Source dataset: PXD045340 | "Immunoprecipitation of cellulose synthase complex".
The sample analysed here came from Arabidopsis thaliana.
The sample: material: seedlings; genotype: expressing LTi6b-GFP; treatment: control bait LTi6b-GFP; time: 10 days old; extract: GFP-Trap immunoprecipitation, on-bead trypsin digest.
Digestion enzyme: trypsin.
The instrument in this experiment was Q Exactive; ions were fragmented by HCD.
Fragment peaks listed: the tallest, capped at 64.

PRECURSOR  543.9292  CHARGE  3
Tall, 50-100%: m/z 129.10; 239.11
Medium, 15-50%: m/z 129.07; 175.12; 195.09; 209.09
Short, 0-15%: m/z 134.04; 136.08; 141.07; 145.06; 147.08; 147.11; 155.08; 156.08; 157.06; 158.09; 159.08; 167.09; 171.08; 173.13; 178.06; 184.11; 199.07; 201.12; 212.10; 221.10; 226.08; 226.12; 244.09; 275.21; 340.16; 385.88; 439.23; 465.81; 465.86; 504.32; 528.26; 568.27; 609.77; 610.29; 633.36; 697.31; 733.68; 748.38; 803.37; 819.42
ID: THTVEENADETQKK, secure
Molecular formula: C66H108N20O28
Theoretical neutral mass: 1628.7642 Da
Precursor error: +1.0 ppm
Bonds covered: 11 of 13
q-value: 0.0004
Observed mass: 1628.766 Da
Order taken from the database: T1-H2, T11-Q12
Interpreted peaks: [(147.11, "y(1)"), (275.21, "y(2)"), (504.32, "y(4)"), (633.36, "y(5)"), (748.38, "y(6)"), (819.42, "y(7)"), (239.11, "b(2)"), (340.16, "b(3)"), (439.23, "b(4)"), (568.27, "b(5)"), (697.31, "b(6)"), (129.10, "y(1)-18"), (221.10, "b(2)-18")]